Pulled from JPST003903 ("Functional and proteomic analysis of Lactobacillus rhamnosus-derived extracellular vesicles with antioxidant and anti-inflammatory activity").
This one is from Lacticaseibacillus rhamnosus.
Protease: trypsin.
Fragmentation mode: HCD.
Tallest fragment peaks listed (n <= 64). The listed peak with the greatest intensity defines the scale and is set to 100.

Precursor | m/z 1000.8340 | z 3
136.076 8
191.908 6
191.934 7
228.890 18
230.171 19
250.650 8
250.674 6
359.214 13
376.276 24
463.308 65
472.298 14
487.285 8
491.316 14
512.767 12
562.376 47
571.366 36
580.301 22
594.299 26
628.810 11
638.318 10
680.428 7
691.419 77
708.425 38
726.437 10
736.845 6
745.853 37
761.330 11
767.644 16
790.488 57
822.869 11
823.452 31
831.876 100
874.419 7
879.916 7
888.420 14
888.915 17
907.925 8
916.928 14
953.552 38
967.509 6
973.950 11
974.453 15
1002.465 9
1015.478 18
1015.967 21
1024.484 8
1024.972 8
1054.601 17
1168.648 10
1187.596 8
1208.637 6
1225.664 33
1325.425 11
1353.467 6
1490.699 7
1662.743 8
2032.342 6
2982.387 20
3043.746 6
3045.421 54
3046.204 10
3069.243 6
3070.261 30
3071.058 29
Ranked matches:
1. [+229.1629]-EIVHN[+0.9840]GSGYSTDGDIGNTYVEVSK[+229.1629] 0.99
PTMs: a TMT 6/10/11-plex tag on the N-terminus, deamidation on N5 and a TMT 6/10/11-plex tag on K24
Molecular formula: C124[13C]8H204N30[15N]2O47
Calculated monoisotopic mass: 2999.4766 Da
Error: +1.2 ppm
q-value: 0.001
Precursor neutral mass: 2999.480 Da
Stretches of unproven order: G6-S7, S10-D12, G13-D14
Ions assigned: 136.076 [Imm-Y]; 230.171 [cleaved tag]; 359.214 [b1]; 376.276 [y1]; 463.308 [y2]; 472.298 [b2]; 512.767 [b8^2]; 562.376 [y3]; 571.366 [b3]; 594.299 [b9^2]; 628.810 [b10-18^2]; 680.428 [a4]; 691.419 [y4]; 708.425 [b4]; 736.845 [b12-18^2]; 745.853 [b12^2]; 790.488 [y5]; 822.869 [b14-18^2]; 823.452 [b5]; 831.876 [b14^2]; 888.420 [b15^2]; 888.915 [b15^2 13C]; 907.925 [b16-18^2]; 916.928 [b16^2]; 953.552 [y6]; 967.509 [b7]; 973.950 [b17^2]; 974.453 [b17^2 13C]; 1015.478 [b18-18^2]; 1015.967 [b18-17^2]; 1024.484 [b18^2]; 1054.601 [y7]; 1168.648 [y8]; 1187.596 [b9]; 1208.637 [y9-17]; 1225.664 [y9]; 1490.699 [b12]; 1662.743 [b14]